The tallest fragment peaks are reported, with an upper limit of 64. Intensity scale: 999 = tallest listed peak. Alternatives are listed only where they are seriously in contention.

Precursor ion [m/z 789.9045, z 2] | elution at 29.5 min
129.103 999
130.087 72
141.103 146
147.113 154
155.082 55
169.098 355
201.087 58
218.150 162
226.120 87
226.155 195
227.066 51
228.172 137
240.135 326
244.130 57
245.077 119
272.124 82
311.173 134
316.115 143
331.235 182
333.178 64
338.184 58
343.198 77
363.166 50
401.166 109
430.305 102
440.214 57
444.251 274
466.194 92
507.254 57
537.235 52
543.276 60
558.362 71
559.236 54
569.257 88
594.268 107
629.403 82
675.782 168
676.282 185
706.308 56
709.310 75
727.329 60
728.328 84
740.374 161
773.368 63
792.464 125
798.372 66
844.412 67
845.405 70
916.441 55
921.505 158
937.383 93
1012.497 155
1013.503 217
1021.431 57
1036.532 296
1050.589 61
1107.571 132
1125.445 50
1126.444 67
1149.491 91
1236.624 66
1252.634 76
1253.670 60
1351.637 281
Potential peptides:
- VKDEAN[+0.9840]EYAQVLAK (99%)
Modified residues: deamidation on N6 | Chemical formula: C69H111N17O25 | Precursor error: +0.5 ppm | Cleavages seen: 13 of 13 | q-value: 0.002 | Precursor neutral mass: 1577.794 Da
Ions assigned: 129.103 -> y1-H2O | 130.087 -> y1-NH3 | 147.113 -> y1 | 218.150 -> y2 | 228.172 -> b2 | 316.115 -> int DEA | 331.235 -> y3 | 343.198 -> b3 | 363.166 -> int YAQ | 430.305 -> y4 | 543.276 -> b5 | 558.362 -> y5 | 629.403 -> y6 | 740.374 -> y13²⁺ | 792.464 -> y7 | 921.505 -> y8 | 1036.532 -> y9 | 1107.571 -> y10 | 1149.491 -> b10 | 1236.624 -> y11 | 1351.637 -> y12

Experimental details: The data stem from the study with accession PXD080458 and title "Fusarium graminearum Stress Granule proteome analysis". The sample is from Fusarium graminearum. Experimental condition: extract: stress granule-enriched fraction. Proteolysis was carried out with trypsin. The spectra were recorded on Q Exactive.